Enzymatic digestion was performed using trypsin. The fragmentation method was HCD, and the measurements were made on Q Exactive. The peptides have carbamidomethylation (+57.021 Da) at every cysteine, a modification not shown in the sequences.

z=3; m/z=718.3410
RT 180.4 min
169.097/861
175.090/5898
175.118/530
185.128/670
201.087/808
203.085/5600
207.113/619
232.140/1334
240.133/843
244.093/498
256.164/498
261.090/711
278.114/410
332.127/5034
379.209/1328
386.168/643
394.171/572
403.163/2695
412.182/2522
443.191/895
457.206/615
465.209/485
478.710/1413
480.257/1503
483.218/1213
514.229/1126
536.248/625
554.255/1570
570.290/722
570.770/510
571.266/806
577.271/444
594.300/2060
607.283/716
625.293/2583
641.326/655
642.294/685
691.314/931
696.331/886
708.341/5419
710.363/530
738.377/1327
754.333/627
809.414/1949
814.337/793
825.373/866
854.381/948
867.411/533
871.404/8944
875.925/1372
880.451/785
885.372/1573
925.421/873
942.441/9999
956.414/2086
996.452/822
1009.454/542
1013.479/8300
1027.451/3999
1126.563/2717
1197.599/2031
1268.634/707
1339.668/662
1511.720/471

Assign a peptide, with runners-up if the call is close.
AMEAPAAGDAAALAAYNNTFGR (confidence 0.99)

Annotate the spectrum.
175.12: y1 +R; 232.14: y2 +G; 379.21: y3 +F; 480.26: y4 +T; 594.30: y5 +N; 708.34: y6 +N; 871.40: y7 +Y; 942.44: y8 +A; 1013.48: y9 +A; 1126.56: y10 +L; 1197.60: y11 +A; 1268.63: y12 +A; 1339.67: y13 +A; 1511.72: y15 +GD; 875.93: y18²⁺ +PAA; 203.09: b2 +AM; 332.13: b3 +E; 403.16: b4 +A; 642.29: b7 +PAA; 814.34: b9 +GD; 885.37: b10 +A; 956.41: b11 +A; 1027.45: b12 +A; 577.27: y5-NH3; 691.31: y6-NH3; 854.38: y7-NH3; 925.42: y8-NH3; 996.45: y9-NH3; 867.41: y18-NH3²⁺; 175.09: a2; 169.10: int(AP); 185.13: int(AL); 201.09: int(EA); 240.13: int(APA); 244.09: int(AGD); 256.16: int(AAL); 261.09: int(ME); 278.11: int(YN); 412.18: int(PAAGD); 483.22: int(PAAGDA)